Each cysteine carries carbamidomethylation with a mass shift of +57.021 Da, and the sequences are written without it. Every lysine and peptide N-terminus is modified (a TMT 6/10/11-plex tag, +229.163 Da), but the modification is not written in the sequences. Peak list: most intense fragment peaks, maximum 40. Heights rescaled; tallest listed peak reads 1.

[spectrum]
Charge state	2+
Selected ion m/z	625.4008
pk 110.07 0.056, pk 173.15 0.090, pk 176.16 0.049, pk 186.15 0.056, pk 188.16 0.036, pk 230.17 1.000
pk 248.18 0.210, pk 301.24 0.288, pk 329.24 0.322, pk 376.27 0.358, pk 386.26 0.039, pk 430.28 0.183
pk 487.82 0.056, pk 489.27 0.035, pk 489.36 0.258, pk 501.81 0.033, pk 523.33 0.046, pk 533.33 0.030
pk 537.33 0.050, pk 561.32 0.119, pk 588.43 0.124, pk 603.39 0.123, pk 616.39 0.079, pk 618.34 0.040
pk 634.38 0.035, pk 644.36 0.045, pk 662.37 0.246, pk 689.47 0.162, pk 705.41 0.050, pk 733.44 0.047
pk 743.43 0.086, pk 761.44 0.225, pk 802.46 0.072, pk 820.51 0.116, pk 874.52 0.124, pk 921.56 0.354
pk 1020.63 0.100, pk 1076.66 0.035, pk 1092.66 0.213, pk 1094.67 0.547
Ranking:
- VTMTVLK, probability 99%
PTMs: only the fixed ones
Error: -0.9 ppm
Intensity explained: 68%
Bonds covered: 6 of 6
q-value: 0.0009
Taxon: Nematostella vectensis
Observed mass: 1248.787 Da
Ions assigned:
376.27,y(1)+
489.36,y(2)+
588.43,y(3)+
689.47,y(4)+
820.51,y(5)+
921.56,y(6)+
329.24,b(1)+
430.28,b(2)+
561.32,b(3)+
662.37,b(4)+
761.44,b(5)+
874.52,b(6)+
644.36,b(4)-H2O+
743.43,b(5)-H2O+
301.24,a(1)+
533.33,a(3)+
634.38,a(4)+
733.44,a(5)+
616.39,parent-H2O++
230.17,intact tag

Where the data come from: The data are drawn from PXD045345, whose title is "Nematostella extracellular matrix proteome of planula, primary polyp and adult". Sample: Nematostella vectensis. Conditions of this sample: material: decellularized mesoglea (extracellular matrix). Enzyme: trypsin. Spectra were acquired on Q Exactive.